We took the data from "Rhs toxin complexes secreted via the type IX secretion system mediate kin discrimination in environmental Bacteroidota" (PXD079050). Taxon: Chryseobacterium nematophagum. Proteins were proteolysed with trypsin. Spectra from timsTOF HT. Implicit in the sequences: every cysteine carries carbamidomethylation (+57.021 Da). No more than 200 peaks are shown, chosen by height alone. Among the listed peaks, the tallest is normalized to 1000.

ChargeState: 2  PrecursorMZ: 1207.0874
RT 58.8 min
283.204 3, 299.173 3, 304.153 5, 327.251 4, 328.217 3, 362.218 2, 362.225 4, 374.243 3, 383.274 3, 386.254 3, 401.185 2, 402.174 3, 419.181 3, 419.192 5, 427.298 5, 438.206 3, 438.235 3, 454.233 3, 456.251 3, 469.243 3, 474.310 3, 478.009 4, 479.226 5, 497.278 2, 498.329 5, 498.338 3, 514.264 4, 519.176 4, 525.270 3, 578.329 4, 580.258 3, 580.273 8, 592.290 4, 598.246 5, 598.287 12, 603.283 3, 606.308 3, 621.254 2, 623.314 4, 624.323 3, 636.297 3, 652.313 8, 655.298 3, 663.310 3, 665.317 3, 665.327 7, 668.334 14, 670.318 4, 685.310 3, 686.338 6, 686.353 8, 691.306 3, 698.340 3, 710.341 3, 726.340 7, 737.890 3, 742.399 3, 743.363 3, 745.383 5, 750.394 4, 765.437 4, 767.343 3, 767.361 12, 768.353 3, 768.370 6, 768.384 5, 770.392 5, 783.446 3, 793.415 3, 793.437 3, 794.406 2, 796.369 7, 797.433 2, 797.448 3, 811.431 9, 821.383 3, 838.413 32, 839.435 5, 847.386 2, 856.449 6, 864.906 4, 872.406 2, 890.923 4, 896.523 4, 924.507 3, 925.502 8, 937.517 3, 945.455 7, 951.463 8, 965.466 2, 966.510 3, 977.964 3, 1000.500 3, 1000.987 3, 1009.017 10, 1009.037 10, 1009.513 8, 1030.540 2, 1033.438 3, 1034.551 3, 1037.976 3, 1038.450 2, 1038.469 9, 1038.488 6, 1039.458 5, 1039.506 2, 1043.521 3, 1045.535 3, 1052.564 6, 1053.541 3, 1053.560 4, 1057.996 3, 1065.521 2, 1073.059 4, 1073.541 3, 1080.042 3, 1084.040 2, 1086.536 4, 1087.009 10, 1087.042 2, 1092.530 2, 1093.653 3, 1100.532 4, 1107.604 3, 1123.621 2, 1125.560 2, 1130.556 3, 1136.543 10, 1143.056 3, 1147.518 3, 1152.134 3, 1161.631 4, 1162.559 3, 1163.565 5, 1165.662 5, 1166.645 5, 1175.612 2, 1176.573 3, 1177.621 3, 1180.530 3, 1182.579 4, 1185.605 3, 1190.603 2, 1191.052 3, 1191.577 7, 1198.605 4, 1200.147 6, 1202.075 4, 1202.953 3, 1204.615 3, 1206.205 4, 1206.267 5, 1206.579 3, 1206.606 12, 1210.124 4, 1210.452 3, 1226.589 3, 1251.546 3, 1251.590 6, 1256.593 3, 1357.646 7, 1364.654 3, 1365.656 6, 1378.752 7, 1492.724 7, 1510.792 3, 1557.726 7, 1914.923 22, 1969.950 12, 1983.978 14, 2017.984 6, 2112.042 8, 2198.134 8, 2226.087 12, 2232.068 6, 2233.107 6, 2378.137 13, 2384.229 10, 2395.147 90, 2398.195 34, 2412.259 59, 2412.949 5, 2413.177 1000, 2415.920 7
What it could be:
1. QLGGSATAGLEASMSTLAGSFDSVR (toss-up, 60%)
Observed mass: 2412.160 Da
Peaks accounted for:
mz,ion
299.17,b(3)
514.26,b(6)
598.29,b(7)-NH3
623.31,y(5)
624.32,y(5) iso1
668.33,b(8)-H2O
670.32,y(13)-H2O++
686.35,b(8)
710.34,y(6)
726.34,b(9)-NH3
743.36,b(9)
767.36,y(7)
768.37,y(7) iso1
821.38,y(8)-NH3
838.41,y(8)
839.44,b(10)-NH3
856.45,b(10)
890.92,y(18)-H2O++
1039.51,b(12)-NH3
1058.00,y(22)++
1086.54,y(23)++
1087.04,y(23)++ iso1
1125.56,b(13)-H2O
1143.06,y(24)++
1256.59,b(14)-H2O
1357.65,y(13)
1557.73,y(15)
2413.18,prec